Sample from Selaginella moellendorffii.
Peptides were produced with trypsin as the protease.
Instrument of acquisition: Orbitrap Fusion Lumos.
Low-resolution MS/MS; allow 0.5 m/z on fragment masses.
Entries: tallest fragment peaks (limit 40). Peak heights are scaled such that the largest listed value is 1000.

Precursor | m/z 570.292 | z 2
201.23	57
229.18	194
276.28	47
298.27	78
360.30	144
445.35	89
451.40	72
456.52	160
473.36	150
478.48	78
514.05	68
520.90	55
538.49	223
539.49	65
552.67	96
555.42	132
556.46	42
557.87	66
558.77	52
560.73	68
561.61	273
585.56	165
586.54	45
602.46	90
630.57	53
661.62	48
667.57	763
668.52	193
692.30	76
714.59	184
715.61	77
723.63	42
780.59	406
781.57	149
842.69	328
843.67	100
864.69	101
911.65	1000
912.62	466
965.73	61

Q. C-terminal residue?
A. Arginine, written R.

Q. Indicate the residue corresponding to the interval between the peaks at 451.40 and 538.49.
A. With a residue mass of 87.03, serine (S) matches the gap of 87.09.

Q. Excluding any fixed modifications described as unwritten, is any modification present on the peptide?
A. Nope.

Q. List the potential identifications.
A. {"VEMIESYLR": "firm"}

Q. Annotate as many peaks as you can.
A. {"451.40": "y3", "538.49": "y4", "667.57": "y5", "780.59": "y6", "911.65": "y7", "456.52": "y7^2+", "520.90": "y8^2+", "229.18": "b2", "360.30": "b3", "473.36": "b4", "602.46": "b5", "965.73": "b8", "201.23": "a2", "445.35": "a4", "561.61": "prec-H2O^2+", "539.49": "y4 M+1", "668.52": "y5 M+1", "781.57": "y6 M+1", "912.62": "y7 M+1"}

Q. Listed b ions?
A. b2, b3, b4, b5 and b8.

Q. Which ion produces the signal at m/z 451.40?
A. The ion observed at m/z 451.40 is y3. It represents the last 3 residues (YLR), charge 1+.

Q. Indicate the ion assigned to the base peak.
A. The ion at m/z 911.65 is y7, corresponding to the last 7 residues (MIESYLR), charge 1+.